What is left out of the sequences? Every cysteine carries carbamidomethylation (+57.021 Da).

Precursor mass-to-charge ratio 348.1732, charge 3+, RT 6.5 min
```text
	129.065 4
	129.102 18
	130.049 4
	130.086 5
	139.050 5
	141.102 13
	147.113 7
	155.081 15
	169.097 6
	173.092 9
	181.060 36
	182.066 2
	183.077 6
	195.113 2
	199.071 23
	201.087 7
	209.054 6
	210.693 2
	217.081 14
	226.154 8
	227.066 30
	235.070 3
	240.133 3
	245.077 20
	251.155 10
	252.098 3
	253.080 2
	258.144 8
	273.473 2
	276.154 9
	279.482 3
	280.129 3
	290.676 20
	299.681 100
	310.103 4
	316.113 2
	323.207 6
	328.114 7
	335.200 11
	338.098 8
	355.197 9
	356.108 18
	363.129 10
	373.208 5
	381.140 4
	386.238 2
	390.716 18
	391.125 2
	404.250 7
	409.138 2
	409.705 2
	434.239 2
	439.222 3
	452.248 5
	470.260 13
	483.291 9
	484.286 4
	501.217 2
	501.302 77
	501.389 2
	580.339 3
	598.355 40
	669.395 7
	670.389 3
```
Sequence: EDEAPPKEK (prob. 99%)
PTMs: none | Calculated monoisotopic mass: 1041.4979 Da | Precursor mass error: -0.1 ppm | Matched intensity: 73% | Cleavages seen: 7 of 8
Fragment assignments: y5++ 299.68; y4+ 501.30; y5+ 598.36; b2-H2O+ 227.07; b2+ 245.08; y5-H2O++ 290.68; b3-H2O+ 356.11; y7-H2O++ 390.72; y1-H2O+ 129.10; a2+ 217.08; internal AP-CO 141.10; y6++ 335.20; y4++ 251.16; y4-H2O+ 483.29; internal EA-CO 173.09; internal PKE 355.20; y2+ 276.15; internal PK 226.15; y2-H2O+ 258.14; y3+ 404.25; y1+ 147.11; y6+ 669.40; internal EA 201.09; internal AP 169.10; internal EA-H2O 183.08; internal PPK 323.21; y1-NH3+ 130.09; internal PPKE 452.25; y5-H2O+ 580.34; y3-H2O+ 386.24; internal DEA 316.11; internal PP 195.11

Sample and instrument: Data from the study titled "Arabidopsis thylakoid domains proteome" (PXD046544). Origin (species): Arabidopsis thaliana. Experimental condition: strain: Col-0; genotype: wild type; material: thylakoid stroma lamellae fraction. For digestion, trypsin was used. Precursors were fragmented using HCD; instrument: Q Exactive.